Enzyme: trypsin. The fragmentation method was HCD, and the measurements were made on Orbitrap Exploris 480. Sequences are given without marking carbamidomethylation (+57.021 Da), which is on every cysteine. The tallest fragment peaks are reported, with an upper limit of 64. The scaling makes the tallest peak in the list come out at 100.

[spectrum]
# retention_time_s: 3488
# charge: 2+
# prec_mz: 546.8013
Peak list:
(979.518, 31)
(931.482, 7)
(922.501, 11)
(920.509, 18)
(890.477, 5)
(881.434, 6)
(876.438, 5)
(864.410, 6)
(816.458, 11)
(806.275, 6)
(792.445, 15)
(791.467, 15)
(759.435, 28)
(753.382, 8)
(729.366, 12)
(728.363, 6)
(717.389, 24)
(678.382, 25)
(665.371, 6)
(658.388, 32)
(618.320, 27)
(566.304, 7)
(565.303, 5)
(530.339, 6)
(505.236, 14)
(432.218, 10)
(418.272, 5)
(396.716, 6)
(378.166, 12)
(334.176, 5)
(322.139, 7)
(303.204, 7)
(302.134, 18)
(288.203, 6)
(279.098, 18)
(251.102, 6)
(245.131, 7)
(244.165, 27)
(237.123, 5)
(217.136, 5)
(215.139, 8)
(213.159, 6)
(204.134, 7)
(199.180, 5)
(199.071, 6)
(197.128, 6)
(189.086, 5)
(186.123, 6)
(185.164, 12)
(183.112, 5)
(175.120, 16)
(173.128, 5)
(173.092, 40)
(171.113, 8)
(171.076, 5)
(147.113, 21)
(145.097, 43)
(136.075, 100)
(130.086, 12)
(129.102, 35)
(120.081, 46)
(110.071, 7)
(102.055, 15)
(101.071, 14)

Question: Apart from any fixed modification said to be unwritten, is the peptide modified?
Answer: Negative.

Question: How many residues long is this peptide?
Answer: 10 residues in total.

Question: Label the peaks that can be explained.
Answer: {"imm(E)": 102.055, "y1-H2O": 129.102, "y1-NH3": 130.086, "imm(Y)": 136.075, "a2": 145.097, "y1": 147.113, "b2": 173.092, "y2": 244.165, "b3": 302.134, "GYT internal": 322.139, "IGY internal": 334.176, "y6": 678.382, "y7": 791.467, "y8": 920.509}

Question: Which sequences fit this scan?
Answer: TAEIGYTLPK
Certainty: 99%
Could also be: nothing close

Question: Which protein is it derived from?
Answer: TonB-dependent receptor (DW712_16100, A0A414L660, Bacteroides intestinalis), residues 1000 to 1009 (shared; other genes: 3).